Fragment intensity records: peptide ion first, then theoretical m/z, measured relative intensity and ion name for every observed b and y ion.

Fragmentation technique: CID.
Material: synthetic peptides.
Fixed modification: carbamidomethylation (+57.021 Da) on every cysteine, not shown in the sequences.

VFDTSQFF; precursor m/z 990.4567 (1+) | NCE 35
313.155[1] "y(2)"
362.171[1] "b(3)"
441.213[4] "y(3)"
463.219[5] "b(4)"
528.245[5] "y(4)"
550.251[4] "b(5)"
629.293[4] "y(5)"
678.309[44] "b(6)"
744.320[4] "y(6)"
825.378[100] "b(7)"
891.388[2] "y(7)"

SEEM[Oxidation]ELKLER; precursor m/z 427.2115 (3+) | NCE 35
175.119[1] "y(1)"
209.126[1] "y(3)^2+"
217.082[15] "b(2)"
273.174[2] "y(4)^2+"
304.162[1] "y(2)"
329.716[9] "y(5)^2+"
346.124[1] "b(3)"
394.237[2] "y(6)^2+"
417.246[5] "y(3)"
432.194[1] "b(7)^2+"
467.755[13] "y(7)^2+"
493.160[1] "b(4)"
532.276[100] "y(8)^2+"
545.341[1] "y(4)"
596.798[11] "y(9)^2+"
622.202[2] "b(5)"
658.425[1] "y(5)"
735.287[1] "b(6)"
787.467[1] "y(6)"
863.382[1] "b(7)"
934.503[1] "y(7)"
976.466[1] "b(8)"

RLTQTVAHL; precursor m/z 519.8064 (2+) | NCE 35
220.137[1] "y(4)^2+"
250.153[1] "b(4)^2+"
269.161[22] "y(2)"
270.192[3] "b(2)"
300.677[1] "b(5)^2+"
334.690[1] "y(6)^2+"
340.198[10] "y(3)"
350.211[3] "b(6)^2+"
371.240[1] "b(3)"
385.730[2] "b(7)^2+"
439.266[2] "y(4)"
454.259[98] "b(8)^2+"
499.299[2] "b(4)"
540.314[1] "y(5)"
600.346[5] "b(5)"
668.373[1] "y(6)"
699.415[27] "b(6)"
769.420[1] "y(7)"
770.452[100] "b(7)"
882.504[1] "y(8)"
907.511[2] "b(8)"

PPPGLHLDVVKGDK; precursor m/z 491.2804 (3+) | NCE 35
147.113[3] "y(1)"
195.113[5] "b(2)"
262.140[2] "y(2)"
273.666[1] "y(5)^2+"
292.166[1] "b(3)"
300.169[23] "b(6)^2+"
319.161[4] "y(3)"
323.200[6] "y(6)^2+"
349.187[1] "b(4)"
356.711[14] "b(7)^2+"
380.714[3] "y(7)^2+"
414.224[20] "b(8)^2+"
437.256[16] "y(8)^2+"
447.256[7] "y(4)"
462.271[14] "b(5)"
463.758[21] "b(9)^2+"
505.785[4] "y(9)^2+"
513.293[1] "b(10)^2+"
546.325[9] "y(5)"
562.327[1] "y(10)^2+"
577.340[6] "b(11)^2+"
599.330[20] "b(6)"
605.851[4] "b(12)^2+"
639.364[100] "y(12)^2+"
645.393[5] "y(6)"
663.364[27] "b(13)^2+"
687.891[81] "y(13)^2+"
712.414[1] "b(7)"
760.420[16] "y(7)"
827.441[3] "b(8)"
873.504[7] "y(8)"
926.509[1] "b(9)"
1010.563[1] "y(9)"
1025.578[2] "b(10)"

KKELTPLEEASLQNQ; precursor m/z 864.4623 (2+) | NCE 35
257.197[2] "b(2)"
261.119[6] "y(2)"
386.240[2] "b(3)"
389.178[9] "y(3)"
470.279[2] "b(8)^2+"
499.324[10] "b(4)"
502.262[5] "y(4)"
570.319[1] "b(10)^2+"
589.294[13] "y(5)"
600.372[71] "b(5)"
613.835[4] "b(11)^2+"
660.331[13] "y(6)"
670.377[7] "b(12)^2+"
697.424[2] "b(6)"
734.406[27] "b(13)^2+"
789.374[16] "y(7)"
791.428[100] "b(14)^2+"
800.415[17] "y(14)^2+"
810.508[16] "b(7)"
918.416[6] "y(8)"
939.551[38] "b(8)"
1031.500[1] "y(9)"
1068.594[29] "b(9)"
1128.553[94] "y(10)"
1139.631[41] "b(10)"
1226.663[21] "b(11)"
1229.601[17] "y(11)"
1339.747[47] "b(12)"
1342.685[3] "y(12)"
1467.805[40] "b(13)"
1471.728[3] "y(13)"
1581.848[4] "b(14)"
1599.822[3] "y(14)"

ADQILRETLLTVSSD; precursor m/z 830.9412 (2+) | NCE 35
308.109[13] "y(3)"
315.130[1] "b(3)"
407.177[10] "y(4)"
413.725[1] "b(7)^2+"
428.214[1] "b(4)"
464.248[1] "b(8)^2+"
508.225[34] "y(5)"
520.790[3] "b(9)^2+"
541.298[3] "b(5)"
577.332[5] "b(10)^2+"
621.309[29] "y(6)"
627.856[13] "b(11)^2+"
677.390[10] "b(12)^2+"
697.399[9] "b(6)"
720.906[18] "b(13)^2+"
734.393[9] "y(7)"
737.909[3] "y(13)^2+"
764.422[8] "b(14)^2+"
795.423[2] "y(14)^2+"
826.442[1] "b(7)"
927.489[15] "b(8)"
964.483[2] "y(9)"
1040.573[48] "b(9)"
1120.584[3] "y(10)"
1153.658[100] "b(10)"
1233.668[2] "y(11)"
1254.705[36] "b(11)"
1346.753[1] "y(12)"
1353.774[28] "b(12)"
1440.806[1] "b(13)"

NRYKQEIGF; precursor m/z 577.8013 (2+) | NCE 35
166.086[2] "y(1)"
223.108[15] "y(2)"
271.151[22] "b(2)"
281.658[1] "b(4)^2+"
336.192[12] "y(3)"
345.688[8] "b(5)^2+"
361.198[1] "y(6)^2+"
410.209[19] "b(6)^2+"
434.215[19] "b(3)"
465.234[5] "y(4)"
466.751[100] "b(7)^2+"
495.262[49] "b(8)^2+"
520.780[4] "y(8)^2+"
562.310[40] "b(4)"
593.293[4] "y(5)"
690.368[27] "b(5)"
721.388[5] "y(6)"
819.411[42] "b(6)"
884.451[6] "y(7)"
932.495[9] "b(7)"
989.516[3] "b(8)"
1040.552[1] "y(8)"